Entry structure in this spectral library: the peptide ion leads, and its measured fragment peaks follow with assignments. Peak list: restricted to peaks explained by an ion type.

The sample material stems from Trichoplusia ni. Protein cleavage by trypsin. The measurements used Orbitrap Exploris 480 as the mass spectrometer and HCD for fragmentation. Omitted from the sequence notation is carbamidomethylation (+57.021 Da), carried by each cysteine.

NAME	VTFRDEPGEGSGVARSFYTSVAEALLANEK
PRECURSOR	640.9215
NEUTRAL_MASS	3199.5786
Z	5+
mass  Intensity  Annotation
120.081  43  imm(F)
129.102  18  y1-H2O
136.076  65  imm(Y)
143.118  19  internal-VA-CO
147.113  24  y1
157.134  13  internal-AL-CO
171.113  13  internal-VA
173.092  16  internal-AE-CO
173.128  21  a2
185.128  11  internal-AL
201.087  51  internal-AE
201.124  14  b2
227.175  10  internal-LL
244.093  11  internal-NE
258.145  19  y2-H2O
272.123  9  internal-AEA
276.156  16  y2
373.173  11  y3-NH3
390.198  36  y3
428.213  9  internal-LANE
461.235  93  y4
516.243  14  b9++
574.319  100  y5
588.271  14  b11++
607.776  10  b12-H2O++
616.783  12  b12++
666.315  10  b13++
687.404  60  y6
748.359  42  b6
758.441  53  y7
823.402  11  b16++
869.476  9  y8-H2O
887.484  30  y8
896.935  47  b17++
902.438  16  b8
958.519  30  y9
978.466  34  b18++
1019.983  29  b19-H2O++
1028.997  16  b19++
1031.477  21  b9
1063.500  73  b20-H2O++
1072.504  58  b20++
1122.037  21  b21++
1157.560  16  b22++
Estimated probability: 0.99

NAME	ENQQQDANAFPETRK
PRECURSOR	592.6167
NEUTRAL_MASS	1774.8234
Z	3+
mass  Intensity  Annotation
120.081  40  imm(F)
129.102  100  y1-H2O
130.086  46  y1-NH3
147.113  60  y1
226.082  12  b2-H2O
315.683  12  y5++
354.141  9  b3-H2O
372.152  7  b3
389.215  6  y6++
404.263  9  y3
483.185  7  b4-NH3
574.788  6  y10++
630.303  7  y11-NH3++
630.359  81  y5
693.845  6  y12-H2O++
694.340  10  y12-NH3++
777.427  17  y6
848.463  8  y7
962.508  7  y8
Estimated probability: 0.99

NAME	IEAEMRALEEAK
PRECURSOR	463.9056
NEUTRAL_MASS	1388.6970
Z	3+
mass  Intensity  Annotation
129.102  59  y1-H2O
130.086  39  y1-NH3
147.113  69  y1
173.092  11  internal-EA-CO
200.139  9  y2-H2O
201.087  14  internal-EA
201.123  6  y2-NH3
215.139  65  a2
218.149  74  y2
243.133  32  b2
312.117  5  internal-EAE-H2O
329.182  14  y3-H2O
330.131  5  internal-EAE
347.193  6  y3
474.252  28  y8++
476.234  10  y4
488.228  5  internal-AEMR
538.776  10  y9++
574.291  100  y10++
629.810  28  y11-H2O++
638.814  85  y11++
660.359  6  y6
730.359  14  b6
773.400  10  a7
783.382  10  b7-H2O
801.391  35  b7
Estimated probability: 0.99

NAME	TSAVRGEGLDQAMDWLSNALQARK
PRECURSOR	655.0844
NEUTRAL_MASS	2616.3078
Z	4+
mass  Intensity  Annotation
129.102  33  y1-H2O
159.092  51  imm(W)
161.092  39  a2
171.077  18  b2-H2O
189.087  39  b2
244.093  31  internal-DQ
302.116  14  internal-DW
315.130  18  internal-DQA
500.798  21  y9++
502.309  25  y4
593.299  13  b12++
593.839  29  y10++
615.396  20  y5
651.353  40  y11++
686.433  21  y6
716.872  51  y12++
752.391  25  y13++
752.893  31  y13++ iso1
758.380  42  b8
800.478  25  y7
807.909  30  y14-NH3++
871.469  39  b9
887.508  100  y8
986.492  48  b10
1000.597  43  y9
1301.690  24  y11
Estimated probability: 0.99